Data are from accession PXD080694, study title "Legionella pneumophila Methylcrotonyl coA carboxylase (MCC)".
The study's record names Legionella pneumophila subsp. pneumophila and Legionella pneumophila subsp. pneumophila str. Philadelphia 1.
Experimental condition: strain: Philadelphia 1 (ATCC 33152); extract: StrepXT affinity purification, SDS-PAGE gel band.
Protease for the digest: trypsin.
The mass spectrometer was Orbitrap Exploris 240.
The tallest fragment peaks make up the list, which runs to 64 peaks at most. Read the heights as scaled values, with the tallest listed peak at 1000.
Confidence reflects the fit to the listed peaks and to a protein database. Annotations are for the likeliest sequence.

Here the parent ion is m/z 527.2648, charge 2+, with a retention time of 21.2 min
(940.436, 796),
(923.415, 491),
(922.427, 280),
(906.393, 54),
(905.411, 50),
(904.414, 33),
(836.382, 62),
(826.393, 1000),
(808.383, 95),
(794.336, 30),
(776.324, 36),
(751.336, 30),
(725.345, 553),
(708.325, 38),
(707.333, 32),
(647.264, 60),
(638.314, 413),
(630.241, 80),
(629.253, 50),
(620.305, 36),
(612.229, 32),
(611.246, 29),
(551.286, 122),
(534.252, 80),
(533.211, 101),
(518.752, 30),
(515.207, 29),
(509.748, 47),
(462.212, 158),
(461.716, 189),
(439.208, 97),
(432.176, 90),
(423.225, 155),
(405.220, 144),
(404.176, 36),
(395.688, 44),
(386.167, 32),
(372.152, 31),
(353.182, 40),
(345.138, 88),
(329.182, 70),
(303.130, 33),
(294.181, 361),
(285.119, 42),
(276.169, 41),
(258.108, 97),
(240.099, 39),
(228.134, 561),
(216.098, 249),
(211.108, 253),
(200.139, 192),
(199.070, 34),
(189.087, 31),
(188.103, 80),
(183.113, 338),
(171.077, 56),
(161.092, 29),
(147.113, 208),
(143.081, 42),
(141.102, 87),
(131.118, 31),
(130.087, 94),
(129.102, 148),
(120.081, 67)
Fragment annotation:
147.113: y1 +K
294.181: y2 +F
423.225: y3 +E
551.286: y4 +Q
638.314: y5 +S
725.345: y6 +S
826.393: y7 +T
940.436: y8 +N
228.134: b2 +IN
329.182: b3 +T
129.102: y1-H2O
130.087: y1-NH3
276.169: y2-H2O
534.252: y4-NH3
620.305: y5-H2O
707.333: y6-H2O
708.325: y6-NH3
808.383: y7-H2O
922.427: y8-H2O
923.415: y8-NH3
461.716: y8-H2O++
462.212: y8-NH3++
211.108: b2-NH3
200.139: a2
518.752: prec-NH3++
161.092: int(TS-CO)
171.077: int(TS-H2O)
188.103: int(NT-CO)
189.087: int(TS)
216.098: int(NT)
240.099: int(QE-H2O)
258.108: int(QE)
285.119: int(NTS-H2O)
303.130: int(NTS)
345.138: int(SQE)
404.176: int(TSSQ)
120.081: imm F
Sequences that fit:
#1 INTSSQEFK - 0.99
Modified residues: none
Chemical formula: C45H72N12O17
Calculated mass: 1052.5138 Da
Intensity explained: 81%
Cleavages seen: 8 of 8
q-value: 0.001
Source protein: Propionyl CoA carboxylase beta subunit (lpg1827, Q5ZUH1)
Peptide ends: one end was not made by the enzyme